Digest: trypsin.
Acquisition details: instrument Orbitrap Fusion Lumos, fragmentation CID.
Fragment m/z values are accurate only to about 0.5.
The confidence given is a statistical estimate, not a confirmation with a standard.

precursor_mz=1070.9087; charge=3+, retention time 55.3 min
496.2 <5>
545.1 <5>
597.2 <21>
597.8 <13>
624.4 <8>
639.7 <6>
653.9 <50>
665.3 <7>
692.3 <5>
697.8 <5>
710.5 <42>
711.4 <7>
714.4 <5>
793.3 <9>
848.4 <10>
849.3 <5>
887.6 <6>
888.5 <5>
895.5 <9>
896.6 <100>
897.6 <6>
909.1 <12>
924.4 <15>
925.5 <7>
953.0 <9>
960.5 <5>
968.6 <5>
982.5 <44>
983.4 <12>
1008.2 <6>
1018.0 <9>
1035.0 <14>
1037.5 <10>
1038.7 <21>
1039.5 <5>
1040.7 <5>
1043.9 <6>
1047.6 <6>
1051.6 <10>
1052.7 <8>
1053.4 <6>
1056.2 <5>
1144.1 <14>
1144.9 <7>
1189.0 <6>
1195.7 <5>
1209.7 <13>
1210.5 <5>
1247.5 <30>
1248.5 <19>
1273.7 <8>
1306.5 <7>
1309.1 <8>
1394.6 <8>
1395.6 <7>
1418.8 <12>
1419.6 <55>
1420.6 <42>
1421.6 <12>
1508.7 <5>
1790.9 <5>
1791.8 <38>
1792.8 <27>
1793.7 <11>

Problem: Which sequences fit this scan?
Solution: [TMT6plex]-HEPVGVC[Carbamidomethyl]GQIIPWNFPLLMQAW[Dioxidation]K[TMT6plex]
Match confidence: probable

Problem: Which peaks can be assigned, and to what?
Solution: y3 +AW[Dioxidation]K[TMT6plex] at 665.3, y4 +Q at 793.3, y5 +M at 924.4, y6 +L at 1037.5, y8 +PL at 1247.5, y8^2+ at 624.4, y9 +F at 1394.6, y9^2+ at 697.8, y10 +N at 1508.7, y12 +PW at 1791.8, y12^2+ at 896.6, y13^2+ +I at 953.0, b2 +[TMT6plex]-HE at 496.2, b4 +PV at 692.3, b6 +GV at 848.4, b9^2+ +C[Carbamidomethyl]GQ at 597.2, b10 +I at 1306.5, b10^2+ at 653.9, b11 +I at 1419.6, b11^2+ at 710.5, b14^2+ +PWN at 909.1, b15^2+ +F at 982.5, b18^2+ +PLL at 1144.1, b19^2+ +M at 1209.7, b20^2+ +Q at 1273.7, b21^2+ +A at 1309.1, b6 13C at 849.3, y5 13C at 925.5, y8 13C at 1248.5, y9 13C at 1395.6, b11 13C at 1420.6, y12 13C at 1792.8

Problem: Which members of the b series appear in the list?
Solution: b2, b4, b6, b9, b10, b11, b14, b15, b18, b19, b20 and b21.

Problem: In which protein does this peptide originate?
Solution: Aldehyde dehydrogenase, mitochondrial (ALDH2, P05091), residues 173 to 195.

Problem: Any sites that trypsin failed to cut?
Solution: None present.